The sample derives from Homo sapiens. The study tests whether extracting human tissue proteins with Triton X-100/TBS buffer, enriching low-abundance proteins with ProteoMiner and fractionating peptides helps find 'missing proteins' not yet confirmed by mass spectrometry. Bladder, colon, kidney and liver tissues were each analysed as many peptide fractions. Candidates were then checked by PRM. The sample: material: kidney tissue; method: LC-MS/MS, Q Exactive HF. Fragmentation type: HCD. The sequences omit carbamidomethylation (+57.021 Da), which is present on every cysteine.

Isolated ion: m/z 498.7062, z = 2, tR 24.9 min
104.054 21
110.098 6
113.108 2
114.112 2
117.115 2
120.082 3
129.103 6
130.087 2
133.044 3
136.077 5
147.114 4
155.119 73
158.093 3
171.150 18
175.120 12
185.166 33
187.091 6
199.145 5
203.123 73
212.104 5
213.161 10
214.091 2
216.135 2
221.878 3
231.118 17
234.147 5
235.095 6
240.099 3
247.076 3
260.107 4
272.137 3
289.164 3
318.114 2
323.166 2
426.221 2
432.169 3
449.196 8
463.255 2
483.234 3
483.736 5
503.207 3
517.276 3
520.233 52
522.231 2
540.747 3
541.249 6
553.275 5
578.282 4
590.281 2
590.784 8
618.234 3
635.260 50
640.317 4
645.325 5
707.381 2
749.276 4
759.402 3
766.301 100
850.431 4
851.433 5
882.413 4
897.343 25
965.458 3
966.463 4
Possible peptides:
* VMMDACNR [99%]
Theoretical neutral mass: 995.3987 Da
Mass error: -0.8 ppm
Bond coverage: 7 of 7
Protein match: Probable D-lactate dehydrogenase, mitochondrial (LDHD, Q86WU2)
Position in protein: 305-312
Organism: Homo sapiens
Measured neutral mass: 995.398 Da
Order taken from the database: none
Marked peaks:
- 104.054: immonium M
- 133.044: immonium C(cam)
- 158.093: y1-NH3
- 175.120: y1
- 203.123: a2
- 231.118: b2
- 247.076: internal MD
- 272.137: y2-NH3
- 289.164: y2
- 318.114: internal MDA
- 432.169: y3-NH3
- 449.196: y3
- 503.207: y4-NH3
- 520.233: y4
- 618.234: y5-NH3
- 635.260: y5
- 749.276: y6-NH3
- 766.301: y6
- 897.343: y7
Looks chimeric with: VIVVDDGSKDQTSK [z=3] - y1 147.114, b2 213.161, y2 234.147, y4 463.255, y5 578.282, y8 850.431, y9 965.458